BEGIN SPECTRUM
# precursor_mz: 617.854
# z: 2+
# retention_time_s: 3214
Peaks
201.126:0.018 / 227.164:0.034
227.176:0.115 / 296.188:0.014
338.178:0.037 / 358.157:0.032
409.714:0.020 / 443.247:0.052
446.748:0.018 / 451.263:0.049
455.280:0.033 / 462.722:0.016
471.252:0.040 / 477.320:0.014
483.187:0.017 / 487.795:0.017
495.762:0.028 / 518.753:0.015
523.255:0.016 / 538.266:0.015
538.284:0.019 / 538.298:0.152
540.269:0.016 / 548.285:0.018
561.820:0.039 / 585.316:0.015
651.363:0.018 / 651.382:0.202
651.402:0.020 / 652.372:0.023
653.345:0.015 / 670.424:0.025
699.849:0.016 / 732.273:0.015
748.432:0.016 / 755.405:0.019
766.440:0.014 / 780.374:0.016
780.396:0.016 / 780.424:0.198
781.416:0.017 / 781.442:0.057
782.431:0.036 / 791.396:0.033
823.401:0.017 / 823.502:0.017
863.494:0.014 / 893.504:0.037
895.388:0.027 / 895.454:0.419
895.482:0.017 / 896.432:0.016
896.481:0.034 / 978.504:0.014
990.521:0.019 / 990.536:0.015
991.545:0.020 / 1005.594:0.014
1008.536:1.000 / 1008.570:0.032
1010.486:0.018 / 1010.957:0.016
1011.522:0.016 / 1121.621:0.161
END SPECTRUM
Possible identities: {"IILDELSLYR": 0.99}
Modifications: none
Formula: C57H95N13O17
Explained intensity: 70%
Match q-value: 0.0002
Source protein: D-amino acid dehydrogenase (NEF87_004804, A0ABY6HYB0)
Residues: 370-379
Organism: Candidatus Lokiarchaeum
Precursor neutral mass: 1233.693 Da
Stretches of unproven order: Y9-R10
Annotated peaks: [(338.18, "y2"), (451.26, "y3"), (538.30, "y4"), (651.38, "y5"), (780.42, "y6"), (895.45, "y7"), (1008.54, "y8"), (1121.62, "y9"), (227.18, "b2"), (455.28, "b4"), (990.52, "y8-18"), (495.76, "y8-18(2+)"), (766.44, "b7-18"), (443.25, "int ELSL")]

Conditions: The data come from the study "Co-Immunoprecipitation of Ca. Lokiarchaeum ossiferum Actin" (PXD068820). The sample originates from Candidatus Lokiarchaeum ossiferum. The proteins had been digested by trypsin. Spectra were acquired on timsTOF HT.